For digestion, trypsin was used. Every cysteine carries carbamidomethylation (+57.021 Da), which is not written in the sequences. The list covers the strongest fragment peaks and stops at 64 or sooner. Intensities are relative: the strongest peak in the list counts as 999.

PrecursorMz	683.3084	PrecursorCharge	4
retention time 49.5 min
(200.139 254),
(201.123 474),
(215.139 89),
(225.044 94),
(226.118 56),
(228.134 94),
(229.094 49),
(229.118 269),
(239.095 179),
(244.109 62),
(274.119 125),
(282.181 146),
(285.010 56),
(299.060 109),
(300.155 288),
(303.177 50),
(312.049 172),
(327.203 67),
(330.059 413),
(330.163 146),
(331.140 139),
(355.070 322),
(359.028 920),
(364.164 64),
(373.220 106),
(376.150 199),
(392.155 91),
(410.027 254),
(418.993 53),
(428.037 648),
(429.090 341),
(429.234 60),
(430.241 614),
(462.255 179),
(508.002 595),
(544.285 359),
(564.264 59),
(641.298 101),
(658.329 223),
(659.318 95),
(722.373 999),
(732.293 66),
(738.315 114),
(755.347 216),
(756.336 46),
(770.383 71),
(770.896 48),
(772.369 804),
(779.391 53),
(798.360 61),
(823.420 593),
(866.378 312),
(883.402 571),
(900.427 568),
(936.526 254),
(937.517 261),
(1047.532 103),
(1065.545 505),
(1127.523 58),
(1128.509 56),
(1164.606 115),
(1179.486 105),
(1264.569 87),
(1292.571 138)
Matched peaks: 373.220 [y3 +PTR] | 430.241 [y4 +G] | 544.285 [y5 +N] | 658.329 [y6 +N] | 772.369 [y7 +N] | 900.427 [y8 +Q] | 1292.571 [b11] | 641.298 [y6-NH3] | 755.347 [y7-NH3] | 883.402 [y8-NH3] | 1264.569 [a11] | 229.094 [int GNG] | 331.140 [int GWS] | 392.155 [int YGNG]
Possible peptides:
#1 LGWSQYHDTGFYGNGFQNNNGPTR (fairly confident)
PTMs: none
Formula: C121H164N36O38
Error: +1.4 ppm
Intensity explained: 27%
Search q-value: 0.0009
Observed mass: 2729.204 Da
Another precursor seems to contribute: VTVELTPYDLSK, charge 2, m/z 682.87; its peaks: 201.123 [b2] | 429.234 [b4] | 462.255 [y4] | 722.373 [y6] | 823.420 [y7] | 1065.545 [y9]